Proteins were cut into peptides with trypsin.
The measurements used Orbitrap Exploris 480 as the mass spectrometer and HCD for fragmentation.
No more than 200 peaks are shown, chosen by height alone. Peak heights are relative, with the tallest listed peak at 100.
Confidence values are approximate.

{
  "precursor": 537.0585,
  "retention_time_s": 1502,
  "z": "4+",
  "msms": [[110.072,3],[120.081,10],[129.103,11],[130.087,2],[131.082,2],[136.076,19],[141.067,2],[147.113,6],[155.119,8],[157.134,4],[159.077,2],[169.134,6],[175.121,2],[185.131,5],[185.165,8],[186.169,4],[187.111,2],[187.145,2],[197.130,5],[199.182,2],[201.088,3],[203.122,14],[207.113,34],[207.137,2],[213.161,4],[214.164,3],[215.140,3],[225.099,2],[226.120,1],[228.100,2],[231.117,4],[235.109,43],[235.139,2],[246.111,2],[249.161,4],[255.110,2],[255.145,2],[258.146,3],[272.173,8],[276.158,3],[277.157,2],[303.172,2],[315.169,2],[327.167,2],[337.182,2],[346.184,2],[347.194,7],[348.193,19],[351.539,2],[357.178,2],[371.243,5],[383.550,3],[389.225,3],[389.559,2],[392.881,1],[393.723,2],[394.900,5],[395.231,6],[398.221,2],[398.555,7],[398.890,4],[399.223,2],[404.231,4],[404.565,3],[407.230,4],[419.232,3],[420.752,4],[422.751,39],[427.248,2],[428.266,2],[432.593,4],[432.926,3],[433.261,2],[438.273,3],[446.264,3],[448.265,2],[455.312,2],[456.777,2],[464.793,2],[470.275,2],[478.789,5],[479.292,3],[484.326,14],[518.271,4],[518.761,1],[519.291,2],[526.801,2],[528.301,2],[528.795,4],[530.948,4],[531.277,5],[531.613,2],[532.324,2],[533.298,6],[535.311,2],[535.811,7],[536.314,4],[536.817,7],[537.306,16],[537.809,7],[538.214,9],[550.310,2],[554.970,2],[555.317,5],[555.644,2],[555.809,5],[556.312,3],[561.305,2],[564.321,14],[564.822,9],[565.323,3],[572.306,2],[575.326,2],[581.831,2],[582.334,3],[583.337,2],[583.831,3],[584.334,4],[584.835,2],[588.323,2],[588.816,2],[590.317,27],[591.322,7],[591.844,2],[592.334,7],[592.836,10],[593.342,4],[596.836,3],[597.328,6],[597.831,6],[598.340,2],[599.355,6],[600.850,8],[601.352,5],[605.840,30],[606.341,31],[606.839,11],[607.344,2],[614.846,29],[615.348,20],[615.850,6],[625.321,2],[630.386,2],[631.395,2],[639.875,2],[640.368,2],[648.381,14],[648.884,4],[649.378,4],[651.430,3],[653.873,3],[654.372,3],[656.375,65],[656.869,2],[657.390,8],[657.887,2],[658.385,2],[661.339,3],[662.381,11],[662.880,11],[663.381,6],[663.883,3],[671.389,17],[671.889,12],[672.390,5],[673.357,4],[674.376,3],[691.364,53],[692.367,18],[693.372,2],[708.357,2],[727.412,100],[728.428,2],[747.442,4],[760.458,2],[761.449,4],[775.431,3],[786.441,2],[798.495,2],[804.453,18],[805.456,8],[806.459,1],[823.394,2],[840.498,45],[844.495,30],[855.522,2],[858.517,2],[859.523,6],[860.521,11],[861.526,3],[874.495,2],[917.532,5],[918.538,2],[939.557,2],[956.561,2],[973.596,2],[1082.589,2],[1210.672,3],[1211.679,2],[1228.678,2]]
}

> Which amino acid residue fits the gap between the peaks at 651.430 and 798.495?
The residue mass of phenylalanine (F) is 147.068, which matches the gap of 147.065.

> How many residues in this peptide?
Its length is 21 residues.

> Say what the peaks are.
immonium F 120.081
y1-H2O 129.103
y1-NH3 130.087
y1 147.113
TGS-H2O internal 228.100
TGS internal 246.111
y2-H2O 258.146
y2 276.158
GSVA internal 315.169
y7-H2O++ 337.182
y7++ 346.184
y3 347.194
y8-H2O++ 393.723
b8++ 428.266
y4 446.264
b4 455.312
b9-NH3++ 470.275
b9++ 478.789
b9++ isotope 479.292
b10-H2O++ 526.801
y5 533.298
b11-H2O++ 555.317
b11-NH3++ 555.809
b11-NH3++ isotope 556.312
b11++ 564.321
b11++ isotope 564.822
b11++ 2nd isotope 565.323
y6-H2O 572.306
y6 590.317
y6 isotope 591.322
b12-H2O++ 605.840
b12-H2O++ isotope 606.341
b12-H2O++ 2nd isotope 606.839
b12-H2O++ 3rd isotope 607.344
b12++ 614.846
b12++ isotope 615.348
b12++ 2nd isotope 615.850
b6 651.430
b13-H2O++ 662.381
b13-H2O++ isotope 662.880
b13-H2O++ 2nd isotope 663.381
b13-H2O++ 3rd isotope 663.883
b13++ 671.389
b13++ isotope 671.889
b13++ 2nd isotope 672.390
y7-H2O 673.357
y7 691.364
y7 isotope 692.367
y7 2nd isotope 693.372
y8-H2O 786.441
b7 798.495
y8 804.453
y8 isotope 805.456
y8 2nd isotope 806.459
b8 855.522
y9 917.532
y9 isotope 918.538
b12-H2O 1210.672
b12-H2O isotope 1211.679
b12 1228.678

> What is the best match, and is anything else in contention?
KGLRPVFGTNGTLITGSVAEK, 99%
Probably co-isolated: AYIAGDIVPR (2+), giving y1 175.121, b2 235.109, y2 272.173, b3 348.193, y3 371.243, b4 419.232, y4 484.326, y5 599.355, y6 656.375, y7 727.412, y8 840.498